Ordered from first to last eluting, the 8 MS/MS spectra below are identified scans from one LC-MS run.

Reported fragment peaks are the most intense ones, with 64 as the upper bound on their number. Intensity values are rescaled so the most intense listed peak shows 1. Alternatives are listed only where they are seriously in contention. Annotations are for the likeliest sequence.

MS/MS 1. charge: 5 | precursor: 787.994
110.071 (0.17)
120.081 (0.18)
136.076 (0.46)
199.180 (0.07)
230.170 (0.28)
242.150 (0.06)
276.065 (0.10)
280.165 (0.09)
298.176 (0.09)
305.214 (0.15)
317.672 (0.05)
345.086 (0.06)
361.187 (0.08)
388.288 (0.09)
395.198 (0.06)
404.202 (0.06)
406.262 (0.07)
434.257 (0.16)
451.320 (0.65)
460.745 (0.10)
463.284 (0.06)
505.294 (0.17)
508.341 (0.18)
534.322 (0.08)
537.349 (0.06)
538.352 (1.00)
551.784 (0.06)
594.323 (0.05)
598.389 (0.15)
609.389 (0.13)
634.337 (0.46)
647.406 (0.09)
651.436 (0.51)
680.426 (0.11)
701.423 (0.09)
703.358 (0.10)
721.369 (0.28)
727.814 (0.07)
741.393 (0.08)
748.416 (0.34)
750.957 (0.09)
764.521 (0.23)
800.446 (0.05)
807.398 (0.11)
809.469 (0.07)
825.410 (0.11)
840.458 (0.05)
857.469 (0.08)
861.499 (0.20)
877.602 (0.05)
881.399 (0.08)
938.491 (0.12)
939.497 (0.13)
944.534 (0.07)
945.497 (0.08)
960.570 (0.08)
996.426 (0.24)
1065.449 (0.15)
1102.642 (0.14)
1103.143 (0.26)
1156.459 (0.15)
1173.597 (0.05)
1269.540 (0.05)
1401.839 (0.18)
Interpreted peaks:
- 451.320: y1
- 538.352: y2
- 651.436: y3
- 764.521: y4
- 877.602: y5
- 434.257: b1
- 505.294: b2
- 634.337: b3
- 721.369: b4
- 881.399: b5
- 996.426: b6
- 1156.459: b7
- 1269.540: b8
- 703.358: b4-H2O
- 406.262: a1
- 242.150: internal-LQ
- 276.065: internal-C[Carbamidomethyl]D
- 110.071: H immonium
- 120.081: F immonium
- 305.214: intact tag
Rank 1: [TMTpro]-EAESC[Carbamidomethyl]DC[Carbamidomethyl]LQGFQLTHSLGGGTGSGM[Oxidation]GTLLISK[TMTpro], probability 85% / [TMTpro]-EAESC[Carbamidomethyl]DC[Carbamidomethyl]LQGFQLTHSLGGGTGSGM[Oxidation]GTLLLSK[TMTpro], probability 5%
These differ only by I and L, which have the same mass.
Backbone bonds with an ion: 13 of 31; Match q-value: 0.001
Looks chimeric with: [TMTpro]-SAMGSSLYALESGSDFK[TMTpro], charge 3, m/z 786.74; its peaks: b2 463.284, b3 594.323, y2 598.389, y4 800.446, b6 825.410, y5 857.469, b7 938.491

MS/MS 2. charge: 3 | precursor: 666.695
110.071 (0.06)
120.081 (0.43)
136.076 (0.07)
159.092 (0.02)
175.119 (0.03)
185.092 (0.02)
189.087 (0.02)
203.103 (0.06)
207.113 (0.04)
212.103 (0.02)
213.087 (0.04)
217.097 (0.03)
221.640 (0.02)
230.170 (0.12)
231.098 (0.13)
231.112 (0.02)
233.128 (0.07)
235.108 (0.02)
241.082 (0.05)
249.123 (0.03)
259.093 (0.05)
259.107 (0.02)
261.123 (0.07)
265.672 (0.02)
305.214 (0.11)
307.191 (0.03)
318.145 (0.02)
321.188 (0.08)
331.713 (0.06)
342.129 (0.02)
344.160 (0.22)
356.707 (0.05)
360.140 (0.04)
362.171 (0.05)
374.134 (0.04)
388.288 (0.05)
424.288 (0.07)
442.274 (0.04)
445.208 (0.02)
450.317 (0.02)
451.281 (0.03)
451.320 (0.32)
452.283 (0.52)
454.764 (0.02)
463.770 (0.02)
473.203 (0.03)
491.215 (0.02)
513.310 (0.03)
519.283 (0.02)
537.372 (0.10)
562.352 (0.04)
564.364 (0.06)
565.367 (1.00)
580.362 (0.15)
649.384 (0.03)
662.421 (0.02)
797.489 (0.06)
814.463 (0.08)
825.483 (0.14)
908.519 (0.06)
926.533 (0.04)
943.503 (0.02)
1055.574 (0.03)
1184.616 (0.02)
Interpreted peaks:
- 451.320: y1
- 580.362: y2
- 814.463: y4
- 943.503: y5
- 452.283: b1
- 565.367: b2
- 662.421: b3
- 825.483: b4
- 926.533: b5
- 1055.574: b6
- 1184.616: b7
- 562.352: y2-H2O
- 649.384: y3-H2O
- 908.519: b5-H2O
- 424.288: a1
- 537.372: a2
- 797.489: a4
- 203.103: internal-TE-CO
- 207.113: internal-FS-CO
- 213.087: internal-TE-H2O
- 217.097: internal-FS-H2O
- 231.098: internal-TE
- 233.128: internal-PY-CO
- 235.108: internal-FS
- 241.082: internal-EE-H2O
- 259.093: internal-EE
- 261.123: internal-PY
- 342.129: internal-TEE-H2O
- 344.160: internal-PYT-H2O
- 360.140: internal-TEE
- 362.171: internal-PYT
- 491.215: internal-PYTE
- 120.081: F immonium
- 136.076: Y immonium
- 305.214: intact tag
Rank 1: [TMTpro]-FIPYTEEFSEK[TMTpro], probability 99%
Backbone bonds with an ion: 9 of 10; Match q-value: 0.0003; From protein: SEC23-interacting protein (SEC23IP, Q9Y6Y8); Residues: 355-365; Protein's organism: Homo sapiens

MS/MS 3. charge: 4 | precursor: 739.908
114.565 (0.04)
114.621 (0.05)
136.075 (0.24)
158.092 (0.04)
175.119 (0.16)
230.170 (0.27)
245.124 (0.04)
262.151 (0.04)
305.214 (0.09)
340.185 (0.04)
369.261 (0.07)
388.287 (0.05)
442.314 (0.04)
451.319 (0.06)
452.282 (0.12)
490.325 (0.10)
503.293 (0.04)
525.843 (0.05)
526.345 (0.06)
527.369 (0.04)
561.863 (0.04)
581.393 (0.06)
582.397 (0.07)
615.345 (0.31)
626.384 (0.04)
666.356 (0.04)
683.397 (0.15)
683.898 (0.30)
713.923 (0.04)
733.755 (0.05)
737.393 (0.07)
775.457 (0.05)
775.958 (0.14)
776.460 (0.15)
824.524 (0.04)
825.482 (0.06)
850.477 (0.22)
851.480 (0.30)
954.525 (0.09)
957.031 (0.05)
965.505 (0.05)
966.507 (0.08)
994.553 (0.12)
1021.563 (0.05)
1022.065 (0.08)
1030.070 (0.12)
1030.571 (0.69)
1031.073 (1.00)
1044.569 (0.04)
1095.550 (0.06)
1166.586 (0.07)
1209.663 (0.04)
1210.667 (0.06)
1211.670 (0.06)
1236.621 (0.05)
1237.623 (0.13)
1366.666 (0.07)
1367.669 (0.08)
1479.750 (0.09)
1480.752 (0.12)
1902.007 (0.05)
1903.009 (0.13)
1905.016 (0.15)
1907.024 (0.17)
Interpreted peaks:
- 451.319: y1
- 442.314: y2²⁺
- 527.369: y4²⁺
- 713.923: y7²⁺
- 452.282: b1
- 615.345: b2
- 825.482: b4
- 954.525: b5
- 136.075: Y immonium
- 305.214: intact tag
Rank 1: [TMTpro]-FYPLEIDYGQDEEAVK[TMTpro]K[TMTpro], probability 90%
Backbone bonds with an ion: 8 of 16; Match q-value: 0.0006; From protein: Poly [ADP-ribose] polymerase 1 (PARP1, P09874); Residues: 638-654; Protein's organism: Homo sapiens
Looks chimeric with: [TMTpro]-K[TMTpro]LEAAEDIAYQLSR, charge 3, m/z 739.09; its peaks: y1 175.119, y2 262.151, y4 503.293, y5 666.356, y6 737.393, y7 850.477, y8 965.505, y11 1236.621

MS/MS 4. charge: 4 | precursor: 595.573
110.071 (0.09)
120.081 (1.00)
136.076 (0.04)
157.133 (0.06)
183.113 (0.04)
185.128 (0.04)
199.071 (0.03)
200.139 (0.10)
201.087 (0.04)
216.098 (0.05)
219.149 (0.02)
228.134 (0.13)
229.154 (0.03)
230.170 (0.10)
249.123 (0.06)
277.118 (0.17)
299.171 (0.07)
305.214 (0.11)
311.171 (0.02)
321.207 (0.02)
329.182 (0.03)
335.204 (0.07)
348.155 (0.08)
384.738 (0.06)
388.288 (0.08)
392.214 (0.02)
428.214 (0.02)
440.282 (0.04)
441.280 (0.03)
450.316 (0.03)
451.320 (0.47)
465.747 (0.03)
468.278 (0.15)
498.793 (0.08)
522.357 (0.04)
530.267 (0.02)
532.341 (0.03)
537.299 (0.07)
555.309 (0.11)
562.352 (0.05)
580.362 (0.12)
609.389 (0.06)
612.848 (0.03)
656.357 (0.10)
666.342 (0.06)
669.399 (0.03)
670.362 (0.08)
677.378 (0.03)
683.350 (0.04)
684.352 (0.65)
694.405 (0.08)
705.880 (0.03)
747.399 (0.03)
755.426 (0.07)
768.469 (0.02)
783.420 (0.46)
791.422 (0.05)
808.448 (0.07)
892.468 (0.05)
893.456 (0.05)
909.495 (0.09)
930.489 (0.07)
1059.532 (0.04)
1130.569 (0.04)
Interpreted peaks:
- 451.320: y1
- 580.362: y2
- 694.405: y3
- 808.448: y4
- 909.495: y5
- 468.278: b1
- 555.309: b2
- 684.352: b3
- 783.420: b4
- 930.489: b5
- 1059.532: b6
- 1130.569: b7
- 562.352: y2-H2O
- 677.378: y3-NH3
- 791.422: y4-NH3
- 892.468: y5-NH3
- 537.299: b2-H2O
- 666.342: b3-H2O
- 440.282: a1
- 656.357: a3
- 755.426: a4
- 157.133: internal-AI-CO
- 185.128: internal-AI
- 200.139: internal-IN-CO
- 201.087: internal-EA
- 216.098: internal-TN
- 228.134: internal-IN
- 249.123: internal-FE-CO
- 277.118: internal-FE
- 299.171: internal-AIN
- 311.171: internal-NIT-H2O
- 329.182: internal-NIT
- 348.155: internal-FEA
- 428.214: internal-EAIN
- 120.081: F immonium
- 136.076: Y immonium
- 305.214: intact tag
Rank 1: [TMTpro]-YSEVFEAINITNNEK[TMTpro], probability 99%
Backbone bonds with an ion: 12 of 14; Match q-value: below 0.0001

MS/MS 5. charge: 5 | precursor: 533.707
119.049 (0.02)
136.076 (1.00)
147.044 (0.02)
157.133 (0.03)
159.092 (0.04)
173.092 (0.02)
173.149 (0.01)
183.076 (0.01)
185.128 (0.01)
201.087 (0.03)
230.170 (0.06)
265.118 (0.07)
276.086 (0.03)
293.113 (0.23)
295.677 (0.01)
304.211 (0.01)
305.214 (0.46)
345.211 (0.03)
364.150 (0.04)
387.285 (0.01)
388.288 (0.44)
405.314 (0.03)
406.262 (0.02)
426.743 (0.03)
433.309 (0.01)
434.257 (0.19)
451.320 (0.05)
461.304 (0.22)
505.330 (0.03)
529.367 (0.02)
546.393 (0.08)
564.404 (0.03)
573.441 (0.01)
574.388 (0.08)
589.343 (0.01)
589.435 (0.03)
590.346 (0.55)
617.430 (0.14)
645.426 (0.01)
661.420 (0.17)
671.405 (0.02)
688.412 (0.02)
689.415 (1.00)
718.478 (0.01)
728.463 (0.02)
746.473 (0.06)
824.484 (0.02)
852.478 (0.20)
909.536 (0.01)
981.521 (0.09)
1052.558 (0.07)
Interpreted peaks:
- 451.320: y1
- 564.404: y2
- 434.257: b1
- 590.346: b3
- 689.415: b4
- 852.478: b5
- 981.521: b6
- 1052.558: b7
- 433.309: y1-H2O
- 546.393: y2-H2O
- 671.405: b4-H2O
- 406.262: a1
- 505.330: a2
- 661.420: a4
- 824.484: a5
- 157.133: internal-AL-CO
- 173.092: internal-EA-CO
- 183.076: internal-EA-H2O
- 185.128: internal-AL
- 201.087: internal-EA
- 265.118: internal-YE-CO
- 293.113: internal-YE
- 364.150: internal-YEA
- 617.430: internal-ALK[TMTpro]
- 746.473: internal-EALK[TMTpro]
- 136.076: Y immonium
- 159.092: W immonium
- 305.214: intact tag
Rank 1: [TMTpro]-EVGVYEALK[TMTpro]DDSWLK[TMTpro], probability 99%
Backbone bonds with an ion: 8 of 14; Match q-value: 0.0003; From protein: Malate dehydrogenase, cytoplasmic (MDH1, P40925); Residues: 206-220; Protein's organism: Homo sapiens

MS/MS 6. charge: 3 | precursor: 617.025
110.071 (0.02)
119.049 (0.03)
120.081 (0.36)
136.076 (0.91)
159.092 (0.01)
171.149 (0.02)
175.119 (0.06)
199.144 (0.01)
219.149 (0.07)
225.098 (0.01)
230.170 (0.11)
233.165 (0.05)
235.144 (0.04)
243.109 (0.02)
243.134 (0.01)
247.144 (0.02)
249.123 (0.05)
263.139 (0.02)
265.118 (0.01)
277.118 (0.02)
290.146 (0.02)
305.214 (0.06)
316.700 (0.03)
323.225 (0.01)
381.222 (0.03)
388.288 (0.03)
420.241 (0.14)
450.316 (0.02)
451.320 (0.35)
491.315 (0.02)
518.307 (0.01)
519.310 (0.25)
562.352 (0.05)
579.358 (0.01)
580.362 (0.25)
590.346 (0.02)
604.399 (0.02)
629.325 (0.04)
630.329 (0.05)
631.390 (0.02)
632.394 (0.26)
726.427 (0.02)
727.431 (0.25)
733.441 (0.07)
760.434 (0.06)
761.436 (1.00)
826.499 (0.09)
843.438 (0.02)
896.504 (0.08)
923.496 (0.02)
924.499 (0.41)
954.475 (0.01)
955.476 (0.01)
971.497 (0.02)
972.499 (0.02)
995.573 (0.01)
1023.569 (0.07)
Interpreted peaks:
- 451.320: y1
- 580.362: y2
- 727.431: y3
- 826.499: y4
- 420.241: b1
- 519.310: b2
- 632.394: b3
- 761.436: b4
- 924.499: b5
- 1023.569: b6
- 562.352: y2-H2O
- 491.315: a2
- 604.399: a3
- 733.441: a4
- 896.504: a5
- 995.573: a6
- 171.149: internal-VV-CO
- 199.144: internal-VV
- 219.149: internal-VF-CO
- 235.144: internal-YV-CO
- 243.134: internal-LE
- 247.144: internal-VF
- 249.123: internal-FE-CO
- 263.139: internal-YV
- 277.118: internal-FE
- 120.081: F immonium
- 136.076: Y immonium
- 305.214: intact tag
Rank 1: [TMTpro]-DVLEYVVFEK[TMTpro], probability 99%
Backbone bonds with an ion: 9 of 9; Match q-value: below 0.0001; From protein: Large ribosomal subunit protein mL45 (MRPL45, Q9BRJ2); Residues: 241-250; Protein's organism: Homo sapiens

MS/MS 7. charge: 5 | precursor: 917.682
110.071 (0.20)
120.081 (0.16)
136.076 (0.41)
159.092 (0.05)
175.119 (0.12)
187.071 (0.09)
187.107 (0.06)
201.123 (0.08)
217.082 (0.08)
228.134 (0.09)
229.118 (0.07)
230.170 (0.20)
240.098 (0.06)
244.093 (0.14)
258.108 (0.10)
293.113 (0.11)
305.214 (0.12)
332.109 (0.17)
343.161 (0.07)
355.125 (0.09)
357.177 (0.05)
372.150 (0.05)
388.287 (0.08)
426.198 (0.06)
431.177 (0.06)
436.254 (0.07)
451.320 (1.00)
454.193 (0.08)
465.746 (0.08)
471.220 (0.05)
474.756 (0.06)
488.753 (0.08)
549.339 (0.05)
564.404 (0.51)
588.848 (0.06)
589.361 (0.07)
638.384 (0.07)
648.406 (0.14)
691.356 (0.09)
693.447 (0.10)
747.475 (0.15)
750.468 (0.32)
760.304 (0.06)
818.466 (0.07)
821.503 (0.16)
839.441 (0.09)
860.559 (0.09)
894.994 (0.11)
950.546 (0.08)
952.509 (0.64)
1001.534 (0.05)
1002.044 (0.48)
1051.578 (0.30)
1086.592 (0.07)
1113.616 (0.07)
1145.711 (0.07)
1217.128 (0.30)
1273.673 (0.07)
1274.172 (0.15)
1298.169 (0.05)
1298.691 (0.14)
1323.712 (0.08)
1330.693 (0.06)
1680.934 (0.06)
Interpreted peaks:
- 451.320: y1
- 564.404: y2
- 693.447: y3
- 750.468: y4
- 821.503: y5
- 950.546: y6
- 1113.616: y7
- 436.254: b1
- 549.339: b2
- 648.406: b3
- 747.475: b4
- 860.559: b5
- 894.994: b13²⁺
- 952.509: b14²⁺
- 1002.044: b15²⁺
- 1051.578: b16²⁺
- 1217.128: b19²⁺
- 1273.673: b20²⁺
- 1323.712: y9-H2O
- 187.071: internal-GE
- 187.107: internal-VS
- 201.123: internal-DL-CO
- 217.082: internal-SE
- 228.134: internal-VQ
- 229.118: internal-DL
- 240.098: internal-EAG-H2O
- 244.093: internal-QD
- 258.108: internal-EAG
- 293.113: internal-YE
- 332.109: internal-SED
- 343.161: internal-QDV
- 357.177: internal-QDL
- 372.150: internal-QQD
- 431.177: internal-VSED
- 471.220: internal-VQQD
- 136.076: Y immonium
- 305.214: intact tag
- 1274.172: b20²⁺ iso1
Rank 1: [TMTpro]-MLVVLLQGTREEDDVVSEDLVQQDVQDLYEAGELK[TMTpro], probability 99%
Backbone bonds with an ion: 18 of 34; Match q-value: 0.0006; From protein: Annexin A6 (ANXA6, P08133); Residues: 157-191; Protein's organism: Homo sapiens

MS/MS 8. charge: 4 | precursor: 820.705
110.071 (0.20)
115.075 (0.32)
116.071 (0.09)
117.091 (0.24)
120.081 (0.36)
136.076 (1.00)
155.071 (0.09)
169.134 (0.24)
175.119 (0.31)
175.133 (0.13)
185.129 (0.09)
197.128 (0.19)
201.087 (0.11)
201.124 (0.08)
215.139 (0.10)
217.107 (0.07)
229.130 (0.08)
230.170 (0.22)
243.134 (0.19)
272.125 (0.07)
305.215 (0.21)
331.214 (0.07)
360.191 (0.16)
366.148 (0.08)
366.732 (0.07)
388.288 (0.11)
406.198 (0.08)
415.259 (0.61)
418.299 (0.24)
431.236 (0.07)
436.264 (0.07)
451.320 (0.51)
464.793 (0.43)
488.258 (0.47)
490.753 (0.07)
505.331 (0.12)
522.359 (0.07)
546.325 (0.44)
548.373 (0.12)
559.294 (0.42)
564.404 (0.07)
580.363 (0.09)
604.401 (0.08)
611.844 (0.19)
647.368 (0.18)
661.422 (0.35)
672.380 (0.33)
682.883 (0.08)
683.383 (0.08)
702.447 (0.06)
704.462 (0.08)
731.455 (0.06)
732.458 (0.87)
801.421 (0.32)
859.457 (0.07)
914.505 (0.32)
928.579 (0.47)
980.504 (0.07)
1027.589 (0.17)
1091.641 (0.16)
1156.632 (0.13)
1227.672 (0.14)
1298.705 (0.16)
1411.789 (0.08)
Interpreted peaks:
- 175.119: y1
- 431.236: y4
- 488.258: y5
- 559.294: y6
- 672.380: y7
- 801.421: y8
- 914.505: y9
- 1027.589: y10
- 1156.632: y11
- 1227.672: y12
- 1298.705: y13
- 1411.789: y14
- 418.299: b1
- 505.331: b2
- 604.401: b3
- 661.422: b4
- 732.458: b5
- 928.579: b7
- 1091.641: b8
- 229.130: y2-NH3
- 704.462: a5
- 169.134: internal-PV-CO
- 185.129: internal-LA
- 197.128: internal-PV
- 201.087: internal-AE
- 215.139: internal-IE-CO
- 243.134: internal-IE
- 272.125: internal-AAE
- 360.191: internal-PVY
- 366.148: internal-YMA
- 406.198: internal-IEY
- 136.076: Y immonium
- 305.215: intact tag
Rank 1: [TMTpro]-ISVGAPVYMAAVIEYLAAEILELAGNAAR, probability 99%
Backbone bonds with an ion: 19 of 28; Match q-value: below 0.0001; From protein: Core histone macro-H2A.2 (MACROH2A2, Q9P0M6); Residues: 41-69; Protein's organism: Homo sapiens

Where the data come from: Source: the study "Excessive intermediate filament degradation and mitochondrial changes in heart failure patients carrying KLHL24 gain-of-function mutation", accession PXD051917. Source species: Homo sapiens. The peptides result from digestion with trypsin. MS/MS on Orbitrap Exploris 480, fragmentation by HCD.